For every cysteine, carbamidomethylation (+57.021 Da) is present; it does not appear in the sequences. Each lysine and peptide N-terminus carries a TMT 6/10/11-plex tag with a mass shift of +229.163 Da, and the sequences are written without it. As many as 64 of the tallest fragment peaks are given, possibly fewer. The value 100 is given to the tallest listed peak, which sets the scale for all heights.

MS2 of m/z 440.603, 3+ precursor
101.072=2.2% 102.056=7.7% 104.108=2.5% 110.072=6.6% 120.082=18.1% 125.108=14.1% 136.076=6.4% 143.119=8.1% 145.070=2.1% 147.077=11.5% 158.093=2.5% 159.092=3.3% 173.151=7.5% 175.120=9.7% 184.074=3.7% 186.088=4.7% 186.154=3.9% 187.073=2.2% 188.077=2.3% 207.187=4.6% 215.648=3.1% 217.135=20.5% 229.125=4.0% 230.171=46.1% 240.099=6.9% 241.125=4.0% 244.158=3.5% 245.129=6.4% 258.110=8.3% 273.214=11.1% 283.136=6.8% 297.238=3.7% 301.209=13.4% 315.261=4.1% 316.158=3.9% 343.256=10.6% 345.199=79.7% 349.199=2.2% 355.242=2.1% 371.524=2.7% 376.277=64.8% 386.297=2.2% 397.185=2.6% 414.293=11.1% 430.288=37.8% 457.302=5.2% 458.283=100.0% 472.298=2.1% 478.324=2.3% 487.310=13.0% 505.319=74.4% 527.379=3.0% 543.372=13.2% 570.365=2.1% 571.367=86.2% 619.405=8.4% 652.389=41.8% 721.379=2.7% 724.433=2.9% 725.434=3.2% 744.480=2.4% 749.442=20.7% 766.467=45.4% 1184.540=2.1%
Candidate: DILPFEK
How sure: 99%
Modifications: only the fixed ones; Formula: C57[13C]8H104N10[15N]2O16; Theoretical neutral mass: 1318.7902 Da; Cleavages seen: 6 of 6; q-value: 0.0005; Protein match: ATP synthase subunit alpha (atpA, Q0K5M5); Residues: 463-469; Observed mass: 1318.787 Da
Peak labels:
y1: 376.28
y2: 505.32
y3: 652.39
y4: 749.44
b1: 345.20
b2: 458.28
b3: 571.37
y2-18: 487.31
y2-18^2: 244.16
a2: 430.29
a3: 543.37
int PF-28: 217.14
int PF: 245.13
imm E: 102.06
imm F: 120.08
tag ion: 230.17

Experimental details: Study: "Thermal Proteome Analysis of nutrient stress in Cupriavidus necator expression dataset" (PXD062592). This one is from Cupriavidus necator H16. Sample conditions: strain: H16; material: cells. Proteins were digested with trypsin. Spectrometer: Q Exactive. Fragment m/z values are singly charged equivalents where a charge could be assigned, and as recorded otherwise.